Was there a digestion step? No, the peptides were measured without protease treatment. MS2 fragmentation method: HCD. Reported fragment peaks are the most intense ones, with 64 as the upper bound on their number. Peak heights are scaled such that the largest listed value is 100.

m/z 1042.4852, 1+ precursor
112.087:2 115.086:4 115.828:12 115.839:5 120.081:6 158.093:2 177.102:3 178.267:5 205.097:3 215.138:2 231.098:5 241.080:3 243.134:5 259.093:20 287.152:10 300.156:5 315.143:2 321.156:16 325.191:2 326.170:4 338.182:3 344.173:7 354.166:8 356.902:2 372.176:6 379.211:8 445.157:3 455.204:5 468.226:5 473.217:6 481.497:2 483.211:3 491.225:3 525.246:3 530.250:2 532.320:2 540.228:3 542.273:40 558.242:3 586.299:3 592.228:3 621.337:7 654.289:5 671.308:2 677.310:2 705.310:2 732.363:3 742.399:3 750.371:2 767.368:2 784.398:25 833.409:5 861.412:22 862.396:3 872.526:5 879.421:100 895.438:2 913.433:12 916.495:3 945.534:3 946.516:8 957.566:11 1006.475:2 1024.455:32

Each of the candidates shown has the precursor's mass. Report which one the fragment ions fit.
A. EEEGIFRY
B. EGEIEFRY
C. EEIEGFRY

C

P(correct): 99%
Annotated peaks: 112.087 imm R-NH3; 120.081 imm F; 231.098 a2; 259.093 b2; 300.156 internal IEG; 338.182 y2; 372.176 b3; 483.211 b4-H2O; 525.246 y4-NH3; 540.228 b5-H2O; 542.273 y4; 558.242 b5; 654.289 y5-NH3; 671.308 y5; 677.310 a6; 705.310 b6; 767.368 y6-NH3; 784.398 y6; 833.409 a7; 861.412 b7; 895.438 y7-H2O; 913.433 y7